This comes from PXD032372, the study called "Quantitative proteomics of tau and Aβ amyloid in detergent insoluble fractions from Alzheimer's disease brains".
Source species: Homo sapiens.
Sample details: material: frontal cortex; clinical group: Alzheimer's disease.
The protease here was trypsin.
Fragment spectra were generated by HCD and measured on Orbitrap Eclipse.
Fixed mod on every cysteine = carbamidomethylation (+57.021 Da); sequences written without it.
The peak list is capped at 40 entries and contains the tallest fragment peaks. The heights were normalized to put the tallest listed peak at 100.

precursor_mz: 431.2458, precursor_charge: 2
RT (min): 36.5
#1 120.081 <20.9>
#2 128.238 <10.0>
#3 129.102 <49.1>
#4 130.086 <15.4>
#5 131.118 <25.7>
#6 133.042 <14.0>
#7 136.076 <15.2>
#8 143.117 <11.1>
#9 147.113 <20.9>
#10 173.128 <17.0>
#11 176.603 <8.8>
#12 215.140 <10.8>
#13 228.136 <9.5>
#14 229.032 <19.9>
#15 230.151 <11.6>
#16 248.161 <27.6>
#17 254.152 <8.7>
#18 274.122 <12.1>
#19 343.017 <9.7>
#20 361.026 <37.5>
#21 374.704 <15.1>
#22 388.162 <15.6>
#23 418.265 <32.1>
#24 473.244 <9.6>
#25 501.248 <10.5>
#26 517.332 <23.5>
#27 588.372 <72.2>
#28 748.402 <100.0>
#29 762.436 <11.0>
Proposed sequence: ICAVGITK [confident]
Chemical formula: C37H68N10O11S; Precursor error: -2.2 ppm; Bond coverage: 7 of 7; From protein: Exportin-2 (CSE1L, P55060); Position in protein: 841-848; Protein's organism: Homo sapiens; Precursor neutral mass: 860.477 Da; Residues the ladder does not order: none
Identified fragments: y7 at 748.402, y6 at 588.372, y1-18 at 129.102, y4 at 418.265, y2 at 248.161, y5 at 517.332, y1 at 147.113, internal CAVG at 388.162, y1-17 at 130.086, y7^2+ at 374.704, imm C(cam) at 133.042, b2 at 274.122, y2-18 at 230.151, internal IT at 215.140, b5 at 501.248, internal AVG at 228.136